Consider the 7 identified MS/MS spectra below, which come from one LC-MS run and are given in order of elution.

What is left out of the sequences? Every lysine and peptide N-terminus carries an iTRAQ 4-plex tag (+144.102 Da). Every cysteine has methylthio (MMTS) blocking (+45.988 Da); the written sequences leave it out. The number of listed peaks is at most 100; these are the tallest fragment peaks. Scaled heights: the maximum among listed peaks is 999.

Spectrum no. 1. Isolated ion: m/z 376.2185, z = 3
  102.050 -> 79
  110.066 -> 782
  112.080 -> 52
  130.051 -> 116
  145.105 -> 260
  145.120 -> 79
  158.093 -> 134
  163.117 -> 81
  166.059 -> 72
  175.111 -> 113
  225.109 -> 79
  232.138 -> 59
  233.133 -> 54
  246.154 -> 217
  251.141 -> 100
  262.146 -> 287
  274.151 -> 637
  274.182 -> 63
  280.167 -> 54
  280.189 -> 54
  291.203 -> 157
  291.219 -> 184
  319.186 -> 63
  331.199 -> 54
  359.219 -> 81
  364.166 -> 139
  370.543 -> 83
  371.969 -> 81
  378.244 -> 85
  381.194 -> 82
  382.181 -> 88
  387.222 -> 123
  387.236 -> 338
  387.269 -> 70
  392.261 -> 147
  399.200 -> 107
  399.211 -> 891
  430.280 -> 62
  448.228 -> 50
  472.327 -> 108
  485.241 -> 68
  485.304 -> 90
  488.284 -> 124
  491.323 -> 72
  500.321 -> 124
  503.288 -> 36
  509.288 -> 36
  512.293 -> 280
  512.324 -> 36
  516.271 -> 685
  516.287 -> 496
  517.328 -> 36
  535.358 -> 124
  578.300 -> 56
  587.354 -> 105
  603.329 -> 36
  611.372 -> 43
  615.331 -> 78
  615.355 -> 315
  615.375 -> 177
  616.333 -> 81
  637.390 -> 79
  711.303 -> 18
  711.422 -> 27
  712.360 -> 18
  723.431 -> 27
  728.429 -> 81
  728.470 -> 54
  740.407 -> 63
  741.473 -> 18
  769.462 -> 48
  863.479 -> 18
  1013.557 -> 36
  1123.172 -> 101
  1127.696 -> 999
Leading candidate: ELEVIHSR
Conf.: firm, 98%
Matched intensity: 40% | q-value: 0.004 | Order not shown by the fragments: S7-R8
Ions assigned:
mz,ion
399.211,y3
516.271,b3
274.151,b1
387.236,b2
615.355,b4
262.146,y2
512.293,y4
246.154,a1
158.093,y1-NH3
488.284,a3
587.354,a4
382.181,y3-NH3
370.543,p-NH3^3+
381.194,y3-H2O
728.429,b5
740.407,y6
611.372,y5

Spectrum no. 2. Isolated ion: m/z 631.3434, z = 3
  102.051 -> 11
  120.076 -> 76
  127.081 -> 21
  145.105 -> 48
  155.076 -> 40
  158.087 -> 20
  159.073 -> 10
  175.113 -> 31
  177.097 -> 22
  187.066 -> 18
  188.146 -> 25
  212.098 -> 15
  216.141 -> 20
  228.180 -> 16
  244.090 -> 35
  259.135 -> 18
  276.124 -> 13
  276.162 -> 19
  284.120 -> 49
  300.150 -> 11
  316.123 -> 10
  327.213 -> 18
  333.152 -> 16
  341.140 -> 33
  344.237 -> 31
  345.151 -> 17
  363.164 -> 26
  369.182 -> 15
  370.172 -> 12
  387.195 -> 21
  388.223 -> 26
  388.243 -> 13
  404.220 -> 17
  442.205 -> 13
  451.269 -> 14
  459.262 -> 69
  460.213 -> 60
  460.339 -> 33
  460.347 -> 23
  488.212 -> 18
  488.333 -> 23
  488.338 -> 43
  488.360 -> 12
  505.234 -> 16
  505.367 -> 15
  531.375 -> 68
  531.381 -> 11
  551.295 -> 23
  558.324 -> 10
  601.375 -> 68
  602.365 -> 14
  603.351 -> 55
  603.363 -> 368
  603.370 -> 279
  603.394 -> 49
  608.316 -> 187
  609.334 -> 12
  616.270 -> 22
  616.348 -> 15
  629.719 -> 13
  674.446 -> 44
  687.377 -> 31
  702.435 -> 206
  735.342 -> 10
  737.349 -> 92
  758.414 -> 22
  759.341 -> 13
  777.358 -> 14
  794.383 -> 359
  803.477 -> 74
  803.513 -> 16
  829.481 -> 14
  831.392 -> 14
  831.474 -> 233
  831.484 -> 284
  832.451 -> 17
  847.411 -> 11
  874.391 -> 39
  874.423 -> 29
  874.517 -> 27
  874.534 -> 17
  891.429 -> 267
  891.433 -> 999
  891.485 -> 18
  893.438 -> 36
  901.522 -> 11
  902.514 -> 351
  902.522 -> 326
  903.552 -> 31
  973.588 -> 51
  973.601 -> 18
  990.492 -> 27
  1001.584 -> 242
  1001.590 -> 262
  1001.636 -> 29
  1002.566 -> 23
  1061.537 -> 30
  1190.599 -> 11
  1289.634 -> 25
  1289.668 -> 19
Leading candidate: AKDVEAVPGEGFQTR
Conf.: firm, 99%
Matched intensity: 52% | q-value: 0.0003 | Order not shown by the fragments: A1-K2, T14-R15
Ions assigned:
mz,ion
891.433,y8
794.383,y7
902.522,b6
831.484,b5
603.370,b3
1001.590,b7
702.435,b4
608.316,y5
737.349,y6
973.588,a7
674.446,a4
488.338,b2
874.391,y8-NH3
1061.537,y10
874.517,a6
990.492,y9
1289.634,y12
551.295,y4
460.347,a2
616.270,internal PGEGFQ
387.195,y3-NH3
276.162,y2
259.135,y2-NH3
488.212,internal PGEGF
404.220,y3
369.182,y6^2+
777.358,y7-NH3
1190.599,y11

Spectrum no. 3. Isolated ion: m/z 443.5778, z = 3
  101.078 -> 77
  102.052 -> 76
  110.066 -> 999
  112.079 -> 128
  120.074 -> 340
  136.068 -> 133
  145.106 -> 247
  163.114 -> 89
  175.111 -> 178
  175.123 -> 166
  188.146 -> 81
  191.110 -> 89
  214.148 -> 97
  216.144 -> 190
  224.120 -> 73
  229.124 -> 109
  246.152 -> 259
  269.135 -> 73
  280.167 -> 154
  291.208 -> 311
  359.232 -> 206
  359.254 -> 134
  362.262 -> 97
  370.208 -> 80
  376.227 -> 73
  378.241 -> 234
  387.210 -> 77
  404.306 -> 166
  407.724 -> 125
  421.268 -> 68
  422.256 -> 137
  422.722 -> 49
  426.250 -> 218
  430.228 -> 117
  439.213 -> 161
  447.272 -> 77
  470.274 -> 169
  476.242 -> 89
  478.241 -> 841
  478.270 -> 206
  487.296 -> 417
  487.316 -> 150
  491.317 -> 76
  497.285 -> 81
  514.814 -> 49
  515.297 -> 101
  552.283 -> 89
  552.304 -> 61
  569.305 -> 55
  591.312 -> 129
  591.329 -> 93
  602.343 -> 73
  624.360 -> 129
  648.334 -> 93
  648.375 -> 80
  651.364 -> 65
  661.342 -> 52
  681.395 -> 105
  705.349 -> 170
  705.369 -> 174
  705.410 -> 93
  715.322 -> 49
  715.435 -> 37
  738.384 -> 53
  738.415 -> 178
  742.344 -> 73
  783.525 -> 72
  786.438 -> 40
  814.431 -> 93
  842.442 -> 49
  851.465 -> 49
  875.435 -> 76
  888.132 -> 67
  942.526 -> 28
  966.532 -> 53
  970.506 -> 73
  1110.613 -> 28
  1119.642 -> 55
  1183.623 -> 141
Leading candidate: AFDLGGHQIAR
Conf.: firm, 99%
Matched intensity: 27% | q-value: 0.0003 | Order not shown by the fragments: F2-D3, Q8-I9, A10-R11
Ions assigned:
mz,ion
478.241,b3
487.296,y4
246.152,y2
426.250,y8^2+
216.144,b1
738.415,y7
705.369,b6
470.274,y4-NH3
624.360,y5
591.329,b4
814.431,a7
569.305,b10-NH3^2+
842.442,b7

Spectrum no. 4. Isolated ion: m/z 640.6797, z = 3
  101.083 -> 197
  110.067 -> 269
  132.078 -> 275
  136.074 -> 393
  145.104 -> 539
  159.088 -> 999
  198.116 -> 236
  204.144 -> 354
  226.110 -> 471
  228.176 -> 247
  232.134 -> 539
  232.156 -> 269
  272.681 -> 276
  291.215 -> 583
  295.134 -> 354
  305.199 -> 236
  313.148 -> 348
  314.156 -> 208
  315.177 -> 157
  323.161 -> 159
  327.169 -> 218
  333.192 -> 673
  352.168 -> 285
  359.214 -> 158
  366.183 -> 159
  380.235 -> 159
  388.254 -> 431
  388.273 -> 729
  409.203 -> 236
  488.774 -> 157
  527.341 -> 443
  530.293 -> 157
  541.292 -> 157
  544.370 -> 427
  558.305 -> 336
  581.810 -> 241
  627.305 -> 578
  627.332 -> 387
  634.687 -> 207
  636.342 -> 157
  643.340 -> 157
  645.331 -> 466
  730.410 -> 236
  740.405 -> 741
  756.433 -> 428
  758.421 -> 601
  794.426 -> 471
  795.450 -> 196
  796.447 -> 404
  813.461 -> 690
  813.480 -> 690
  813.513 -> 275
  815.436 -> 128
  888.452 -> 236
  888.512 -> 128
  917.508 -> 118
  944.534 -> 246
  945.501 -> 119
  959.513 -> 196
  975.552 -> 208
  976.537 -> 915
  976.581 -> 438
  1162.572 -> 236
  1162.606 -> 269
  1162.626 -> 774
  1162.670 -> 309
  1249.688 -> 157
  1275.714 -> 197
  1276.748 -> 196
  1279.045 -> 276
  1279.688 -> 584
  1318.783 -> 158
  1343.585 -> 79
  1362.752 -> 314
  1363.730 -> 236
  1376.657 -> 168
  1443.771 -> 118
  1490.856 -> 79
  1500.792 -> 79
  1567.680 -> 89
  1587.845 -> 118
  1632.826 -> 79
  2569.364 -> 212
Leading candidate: STPQSIWYGPDRPK
Conf.: firm, 99%
Matched intensity: 43% | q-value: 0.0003 | Order not shown by the fragments: S1-T2, P3-Q4, G9-D11
Ions assigned:
mz,ion
976.537,y7
740.405,b6-H2O
388.273,y2
813.461,y6
333.192,b2
758.421,b6
291.215,y1
794.426,y12^2+
645.331,b5
527.341,y3-NH3
544.370,y3
796.447,y6-NH3
136.074,imm(Y)
627.332,b5-H2O
204.144,a1
558.305,b4
1362.752,y10
1162.606,y8
581.810,y8^2+
305.199,a2
327.169,internal TPQ
634.687,p-H2O^3+
1275.714,y9
795.450,y6-H2O
959.513,y7-NH3
1376.657,b11
315.177,b2-H2O
488.774,y7^2+
1587.845,y12

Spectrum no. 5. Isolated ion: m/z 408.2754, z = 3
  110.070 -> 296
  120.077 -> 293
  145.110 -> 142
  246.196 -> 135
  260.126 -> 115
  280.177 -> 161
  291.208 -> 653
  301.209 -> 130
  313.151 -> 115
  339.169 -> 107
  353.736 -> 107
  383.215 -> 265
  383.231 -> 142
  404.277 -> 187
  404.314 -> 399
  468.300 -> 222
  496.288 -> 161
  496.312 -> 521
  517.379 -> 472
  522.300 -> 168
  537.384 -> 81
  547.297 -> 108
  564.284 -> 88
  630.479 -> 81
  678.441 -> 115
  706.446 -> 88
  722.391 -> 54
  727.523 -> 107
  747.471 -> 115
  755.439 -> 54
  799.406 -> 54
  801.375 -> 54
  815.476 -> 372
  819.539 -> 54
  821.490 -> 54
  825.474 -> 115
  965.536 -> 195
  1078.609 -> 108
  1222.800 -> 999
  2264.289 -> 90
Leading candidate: THIPILLK
Conf.: firm, 98%
Matched intensity: 23% | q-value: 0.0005 | Order not shown by the fragments: T1-H2, L6-K8
Ions assigned:
mz,ion
517.379,y3
110.070,imm(H)
383.215,b2
468.300,a3
145.110,tag ion
678.441,a5
727.523,y5
706.446,b5
630.479,y4

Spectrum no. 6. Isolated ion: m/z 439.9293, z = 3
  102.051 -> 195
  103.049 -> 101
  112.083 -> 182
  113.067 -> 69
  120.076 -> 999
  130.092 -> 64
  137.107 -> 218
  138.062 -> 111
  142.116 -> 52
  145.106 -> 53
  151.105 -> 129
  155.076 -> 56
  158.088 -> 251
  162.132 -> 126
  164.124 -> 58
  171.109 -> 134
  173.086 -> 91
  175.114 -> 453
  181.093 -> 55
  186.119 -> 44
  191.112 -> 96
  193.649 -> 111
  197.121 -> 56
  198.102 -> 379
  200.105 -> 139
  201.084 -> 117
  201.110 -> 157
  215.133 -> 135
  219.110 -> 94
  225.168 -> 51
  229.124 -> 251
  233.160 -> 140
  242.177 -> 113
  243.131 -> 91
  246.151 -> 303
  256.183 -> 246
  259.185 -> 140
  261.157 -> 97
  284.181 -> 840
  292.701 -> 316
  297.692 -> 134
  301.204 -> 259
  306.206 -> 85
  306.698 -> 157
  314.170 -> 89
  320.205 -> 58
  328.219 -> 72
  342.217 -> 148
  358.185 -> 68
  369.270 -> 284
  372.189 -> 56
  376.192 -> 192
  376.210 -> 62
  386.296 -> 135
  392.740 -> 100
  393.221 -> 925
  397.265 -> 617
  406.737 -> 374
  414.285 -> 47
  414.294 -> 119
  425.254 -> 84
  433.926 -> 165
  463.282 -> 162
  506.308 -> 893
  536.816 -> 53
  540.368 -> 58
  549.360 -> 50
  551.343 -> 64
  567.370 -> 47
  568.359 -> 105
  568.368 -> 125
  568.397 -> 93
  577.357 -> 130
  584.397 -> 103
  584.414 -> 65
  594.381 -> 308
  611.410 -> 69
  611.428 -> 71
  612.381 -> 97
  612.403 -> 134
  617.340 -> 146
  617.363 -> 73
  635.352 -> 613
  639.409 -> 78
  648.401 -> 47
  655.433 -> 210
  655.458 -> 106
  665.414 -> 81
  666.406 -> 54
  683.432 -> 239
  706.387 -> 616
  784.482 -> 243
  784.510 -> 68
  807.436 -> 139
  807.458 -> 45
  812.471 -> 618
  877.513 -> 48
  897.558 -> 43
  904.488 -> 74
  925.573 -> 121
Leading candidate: RIPTAELFAR
Conf.: firm, 99%
Matched intensity: 46% | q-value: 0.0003 | Order not shown by the fragments: R1-I2, A9-R10
Ions assigned:
mz,ion
393.221,y3
506.308,y4
812.471,b6
397.265,b2-NH3
706.387,y6
635.352,y5
406.737,b6^2+
594.381,b4-H2O
246.151,y2
784.482,a6
683.432,b5
655.433,a5
376.192,y3-NH3
433.926,p-H2O^3+
463.282,b7^2+
306.698,b4^2+
342.217,b5^2+
617.340,y5-H2O
807.436,y7
386.296,a2
297.692,b4-H2O^2+
612.403,b4
414.294,b2
584.397,a4
261.157,internal LF
243.131,internal EL
314.170,internal AEL
665.414,b5-H2O
904.488,y8
666.406,b5-NH3
536.816,b8^2+

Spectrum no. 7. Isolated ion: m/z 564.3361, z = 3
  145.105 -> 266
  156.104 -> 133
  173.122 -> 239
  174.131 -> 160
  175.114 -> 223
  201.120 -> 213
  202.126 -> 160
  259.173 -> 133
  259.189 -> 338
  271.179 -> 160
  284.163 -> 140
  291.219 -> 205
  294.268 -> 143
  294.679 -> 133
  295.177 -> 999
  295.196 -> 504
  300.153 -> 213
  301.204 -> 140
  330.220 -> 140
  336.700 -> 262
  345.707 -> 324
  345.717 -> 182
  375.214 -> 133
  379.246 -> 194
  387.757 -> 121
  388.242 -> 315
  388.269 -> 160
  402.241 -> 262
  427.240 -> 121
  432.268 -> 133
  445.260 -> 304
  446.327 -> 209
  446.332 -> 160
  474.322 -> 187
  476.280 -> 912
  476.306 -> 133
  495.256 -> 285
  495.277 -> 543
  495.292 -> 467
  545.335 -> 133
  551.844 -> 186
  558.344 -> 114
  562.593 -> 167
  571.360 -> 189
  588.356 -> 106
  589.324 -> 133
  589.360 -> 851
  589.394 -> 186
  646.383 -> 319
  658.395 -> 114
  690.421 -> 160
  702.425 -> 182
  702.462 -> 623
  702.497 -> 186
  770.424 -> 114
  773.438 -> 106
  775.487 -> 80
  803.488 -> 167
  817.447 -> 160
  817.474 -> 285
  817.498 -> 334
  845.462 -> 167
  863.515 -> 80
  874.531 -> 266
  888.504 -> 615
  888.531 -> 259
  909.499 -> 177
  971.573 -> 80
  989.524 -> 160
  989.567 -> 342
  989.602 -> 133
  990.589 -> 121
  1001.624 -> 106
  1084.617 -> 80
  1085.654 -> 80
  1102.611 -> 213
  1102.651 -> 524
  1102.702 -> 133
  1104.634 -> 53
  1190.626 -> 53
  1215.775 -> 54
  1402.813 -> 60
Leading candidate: GKDTIADIITSIR
Conf.: firm, 99%
Matched intensity: 43% | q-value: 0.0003 | Order not shown by the fragments: G1-K2, T10-R13
Ions assigned:
mz,ion
295.177,b3^2+
476.280,y4
589.360,b3
702.462,y6
888.504,y8
495.277,b7^2+
1102.651,b8
989.567,b7
345.707,b4^2+
817.474,y7
874.531,b6
336.700,b4-H2O^2+
402.241,b5^2+
300.153,internal IAD
571.360,y5-H2O
474.322,b2
803.488,b5
446.332,a2
271.179,y2-NH3
775.487,a5
1084.617,b8-H2O

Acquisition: Sample origin: Arabidopsis thaliana. Conditions of this sample: material: root; fraction: SCX fraction 48. The digesting enzyme was trypsin. The spectra were recorded on TripleTOF 5600.